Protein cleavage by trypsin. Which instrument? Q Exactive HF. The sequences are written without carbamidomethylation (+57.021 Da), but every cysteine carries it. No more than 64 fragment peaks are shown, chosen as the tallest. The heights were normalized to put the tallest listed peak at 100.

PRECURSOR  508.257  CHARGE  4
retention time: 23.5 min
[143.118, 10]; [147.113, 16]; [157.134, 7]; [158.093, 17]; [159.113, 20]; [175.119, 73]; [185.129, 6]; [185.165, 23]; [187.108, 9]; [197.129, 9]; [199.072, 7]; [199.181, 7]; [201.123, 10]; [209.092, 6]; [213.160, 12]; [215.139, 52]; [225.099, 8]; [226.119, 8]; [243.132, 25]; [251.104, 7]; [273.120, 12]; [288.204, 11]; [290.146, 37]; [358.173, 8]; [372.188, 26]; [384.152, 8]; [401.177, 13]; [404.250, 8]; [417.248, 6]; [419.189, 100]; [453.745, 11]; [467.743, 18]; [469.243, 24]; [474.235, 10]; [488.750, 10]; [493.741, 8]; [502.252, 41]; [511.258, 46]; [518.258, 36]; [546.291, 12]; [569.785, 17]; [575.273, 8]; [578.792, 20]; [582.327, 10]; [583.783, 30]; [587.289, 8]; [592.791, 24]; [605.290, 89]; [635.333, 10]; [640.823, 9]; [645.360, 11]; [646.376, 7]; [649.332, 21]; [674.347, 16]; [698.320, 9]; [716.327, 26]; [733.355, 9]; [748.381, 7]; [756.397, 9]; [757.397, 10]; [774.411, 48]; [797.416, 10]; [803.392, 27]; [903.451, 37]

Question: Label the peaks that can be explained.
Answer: 157.13 (LA-CO internal), 158.09 (y(1)-NH3), 159.11 (SV-CO internal), 175.12 (y(1)), 185.13 (LA internal), 187.11 (SV internal), 225.10 (SH internal), 226.12 (b(2)-NH3), 251.10 (SY internal), 273.12 (y(2)-NH3), 290.15 (y(2)), 358.17 (y(6)-H2O++), 372.19 (b(3)), 401.18 (y(3)-H2O), 419.19 (y(3)), 467.74 (b(9)++), 469.24 (b(4)), 502.25 (b(10)-H2O++), 511.26 (b(10)++), 518.26 (y(4)), 582.33 (b(5)), 583.78 (b(11)-H2O++), 592.79 (b(11)++), 605.29 (y(5)), 640.82 (b(12)-NH3++), 649.33 (b(12)++), 716.33 (y(6)-NH3), 733.36 (y(6)), 797.42 (b(8))

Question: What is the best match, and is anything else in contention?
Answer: KNEPLAGSHSYLQSVEDR - 99%

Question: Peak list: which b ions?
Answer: b3, b4, b5, b8, b9, b10, b11 and b12.